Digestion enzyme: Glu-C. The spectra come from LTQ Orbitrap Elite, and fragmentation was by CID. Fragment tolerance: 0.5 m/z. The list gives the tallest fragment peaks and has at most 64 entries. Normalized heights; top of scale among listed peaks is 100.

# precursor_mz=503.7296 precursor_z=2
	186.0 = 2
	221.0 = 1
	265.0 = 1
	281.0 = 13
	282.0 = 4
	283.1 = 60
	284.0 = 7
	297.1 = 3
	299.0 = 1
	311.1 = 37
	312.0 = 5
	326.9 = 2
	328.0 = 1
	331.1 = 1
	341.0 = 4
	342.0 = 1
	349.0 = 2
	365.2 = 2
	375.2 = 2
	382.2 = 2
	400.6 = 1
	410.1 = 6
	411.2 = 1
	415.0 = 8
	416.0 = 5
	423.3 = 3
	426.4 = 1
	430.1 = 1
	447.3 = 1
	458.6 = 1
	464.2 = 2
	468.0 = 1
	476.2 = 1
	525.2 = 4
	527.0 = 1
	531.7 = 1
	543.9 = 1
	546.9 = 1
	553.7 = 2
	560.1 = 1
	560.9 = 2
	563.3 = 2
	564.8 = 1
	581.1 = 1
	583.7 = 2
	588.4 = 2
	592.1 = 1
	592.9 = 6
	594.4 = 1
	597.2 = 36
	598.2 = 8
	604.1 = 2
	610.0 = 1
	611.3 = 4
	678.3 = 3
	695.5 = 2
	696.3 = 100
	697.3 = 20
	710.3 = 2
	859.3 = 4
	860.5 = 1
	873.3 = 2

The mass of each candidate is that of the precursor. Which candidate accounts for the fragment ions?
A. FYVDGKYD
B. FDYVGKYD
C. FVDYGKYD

FYVDGKYD, listed as A. Ion types: b and y; matched: 12 for A, 8 for B and 6 for C.

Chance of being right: 99%
Annotated peaks: 297.1 (y2), 597.2 (y5), 696.3 (y6), 859.3 (y7), 311.1 (b2), 410.1 (b3), 525.2 (b4), 678.3 (y6-H2O), 283.1 (a2), 411.2 (b3 isotope), 598.2 (y5 isotope), 697.3 (y6 isotope), 860.5 (y7 isotope)